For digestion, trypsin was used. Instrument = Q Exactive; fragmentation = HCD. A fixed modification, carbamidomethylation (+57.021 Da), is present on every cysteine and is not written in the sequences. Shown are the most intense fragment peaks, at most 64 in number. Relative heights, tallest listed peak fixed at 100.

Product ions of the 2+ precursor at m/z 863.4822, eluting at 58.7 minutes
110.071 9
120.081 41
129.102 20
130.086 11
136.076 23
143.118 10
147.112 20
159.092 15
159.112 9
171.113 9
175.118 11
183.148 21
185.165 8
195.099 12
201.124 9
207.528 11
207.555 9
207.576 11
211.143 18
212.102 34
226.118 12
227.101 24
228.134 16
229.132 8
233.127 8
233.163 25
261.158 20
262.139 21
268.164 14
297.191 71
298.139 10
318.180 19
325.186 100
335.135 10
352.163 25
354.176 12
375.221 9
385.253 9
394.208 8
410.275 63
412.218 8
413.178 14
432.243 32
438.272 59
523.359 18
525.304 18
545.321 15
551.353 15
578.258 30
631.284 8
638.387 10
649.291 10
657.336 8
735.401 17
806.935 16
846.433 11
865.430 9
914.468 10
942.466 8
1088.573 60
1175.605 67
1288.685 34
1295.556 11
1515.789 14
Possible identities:
1) LPGGIISPQQW[+3.9949]LGIDK (90%)
Chemical formula: C79H128N20O23 | Calculated mass: 1724.9461 Da | Share of listed intensity explained: 65% | Neutral mass: 1724.950 Da
Fragment annotation:
y1-H2O 129.102
y1-NH3 130.086
GI-CO internal 143.118
y1 147.112
immonium W 159.092
GI internal 171.113
a2 183.148
IS internal 201.124
b2 211.143
PGG internal 212.102
PQ internal 226.118
GGI internal 228.134
y2 262.139
b3 268.164
a4 297.191
b4 325.186
PQQ internal 354.176
y3 375.221
a5 410.275
y4 432.243
b5 438.272
a6 523.359
PGGIIS internal 525.304
b6 551.353
b7 638.387
PQQW[+3.9949]L internal 657.336
y6 735.401
y15++ 806.935
y7-NH3 846.433
y9 1088.573
y10 1175.605
y11 1288.685